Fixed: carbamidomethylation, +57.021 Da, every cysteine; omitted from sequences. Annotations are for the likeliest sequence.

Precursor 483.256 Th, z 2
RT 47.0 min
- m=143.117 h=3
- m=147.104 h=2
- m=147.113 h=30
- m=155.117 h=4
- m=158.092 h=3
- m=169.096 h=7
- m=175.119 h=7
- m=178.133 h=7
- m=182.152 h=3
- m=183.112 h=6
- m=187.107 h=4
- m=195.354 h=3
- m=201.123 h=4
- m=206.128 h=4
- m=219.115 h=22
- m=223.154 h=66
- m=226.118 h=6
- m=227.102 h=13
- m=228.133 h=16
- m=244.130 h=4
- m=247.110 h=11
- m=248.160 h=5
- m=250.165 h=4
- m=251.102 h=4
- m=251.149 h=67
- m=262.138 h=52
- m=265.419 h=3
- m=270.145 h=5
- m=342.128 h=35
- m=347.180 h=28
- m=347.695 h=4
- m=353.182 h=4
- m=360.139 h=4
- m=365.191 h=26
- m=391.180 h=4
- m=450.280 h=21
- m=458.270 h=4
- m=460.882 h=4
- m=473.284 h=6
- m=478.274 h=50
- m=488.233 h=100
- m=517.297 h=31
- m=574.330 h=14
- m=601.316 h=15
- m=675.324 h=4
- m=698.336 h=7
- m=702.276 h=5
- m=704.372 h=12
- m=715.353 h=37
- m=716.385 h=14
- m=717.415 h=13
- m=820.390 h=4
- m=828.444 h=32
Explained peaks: 147.113 [y1], 262.138 [y2], 391.180 [y3], 488.233 [y4], 601.316 [y5], 715.353 [y6], 828.444 [y7], 251.149 [b2], 365.191 [b3], 478.274 [b4], 704.372 [b6], 244.130 [y2-H2O], 698.336 [y6-NH3], 347.180 [b3-H2O], 223.154 [a2], 450.280 [a4], 227.102 [int(PE)], 228.133 [int(LN)], 342.128 [int(PED)]
Peptide call: HLNLPEDK
Probability correct: 0.99
Other contenders: nothing close
Calculated mass: 964.4978 Da | Bonds covered: 7 of 7 | Protein's organism: Bdellovibrio bacteriovorus | Neutral mass: 964.497 Da | Residues whose order the peaks leave open: none

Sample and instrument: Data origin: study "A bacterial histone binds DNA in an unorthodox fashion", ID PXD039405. Conditions of this sample: organism: Bdellovibrio bacteriovorus; material: cells; extract: whole cell extract; method: Q Exactive, HCD, 120 min gradient. The digest was prepared with trypsin. Fragmentation technique: HCD.